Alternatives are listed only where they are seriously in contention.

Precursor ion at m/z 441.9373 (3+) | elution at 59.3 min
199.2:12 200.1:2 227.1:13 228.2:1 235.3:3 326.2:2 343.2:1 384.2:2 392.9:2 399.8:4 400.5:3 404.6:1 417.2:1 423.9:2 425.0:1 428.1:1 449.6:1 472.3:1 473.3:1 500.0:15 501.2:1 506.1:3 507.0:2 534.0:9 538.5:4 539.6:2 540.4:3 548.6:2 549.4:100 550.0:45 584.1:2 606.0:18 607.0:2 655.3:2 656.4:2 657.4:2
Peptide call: ILVTLVHEMIR
Probability: 0.99
Next best: none close
PTMs: none | Error: +11.8 ppm | Matched intensity: 61% | Bond coverage: 4 of 10 | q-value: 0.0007 | Measured neutral mass: 1322.790 Da
Marked peaks: [(199.2, "a2"), (227.1, "b2"), (392.9, "y6++"), (500.0, "y8++"), (540.4, "b5"), (549.4, "y9++"), (606.0, "y10++")]

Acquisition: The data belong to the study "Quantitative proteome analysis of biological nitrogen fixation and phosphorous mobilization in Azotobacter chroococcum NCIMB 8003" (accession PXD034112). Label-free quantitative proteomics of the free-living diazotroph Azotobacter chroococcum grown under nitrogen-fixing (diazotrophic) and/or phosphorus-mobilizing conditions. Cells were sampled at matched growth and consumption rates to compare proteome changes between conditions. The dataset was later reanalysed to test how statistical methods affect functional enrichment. Sample details: organism: Azotobacter chroococcum; strain: NCIMB 8003; material: cells. The digesting enzyme was trypsin. MS instrument: Orbitrap Fusion | fragmentation: CID. Expect fragment mass errors of up to 0.5 m/z.